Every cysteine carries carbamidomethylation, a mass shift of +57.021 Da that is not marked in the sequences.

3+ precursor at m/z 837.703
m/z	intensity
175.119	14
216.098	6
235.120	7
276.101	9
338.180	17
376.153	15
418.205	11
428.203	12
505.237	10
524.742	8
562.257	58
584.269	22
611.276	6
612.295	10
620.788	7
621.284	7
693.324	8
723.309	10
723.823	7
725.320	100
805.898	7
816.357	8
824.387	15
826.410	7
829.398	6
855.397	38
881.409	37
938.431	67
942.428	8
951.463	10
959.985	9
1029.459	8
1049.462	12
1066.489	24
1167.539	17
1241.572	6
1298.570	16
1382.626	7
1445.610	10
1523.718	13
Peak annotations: 175.119 y1 +R; 418.205 y4 +GGE; 505.237 y5 +S; 562.257 y6 +G; 725.320 y7 +Y; 824.387 y8 +V; 881.409 y9 +G; 938.431 y10 +G; 1066.489 y11 +Q; 376.153 b3 +LDM[+15.9949]; 951.463 b8; 1167.539 b10 +TD; 584.269 b10^2; 1298.570 b11 +M; 1445.610 b12 +M[+15.9949]; 723.309 b12^2; 1049.462 y11-NH3; 524.742 y11-H2O^2; 235.120 internal-PH; 276.101 internal-M[+15.9949]Q; 693.324 internal-PHLETD; 723.823 b12^2 iso1
Candidate peptides: {"LDM[+15.9949]VPHLETDMM[+15.9949]QGGVYGSGGER": "95%"}
Elemental formula: C103H163N29O38S3; Share of listed intensity explained: 73%; Backbone bonds with an ion: 13 of 22; Source protein: A-kinase anchor protein 8-like (AKAP8L, Q9ULX6); Observed mass: 2510.087 Da; Stretches of unproven order: L1-M3, V4-E8, T9-D10, G20-E22

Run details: The sample was obtained from Homo sapiens. Which instrument? Q Exactive.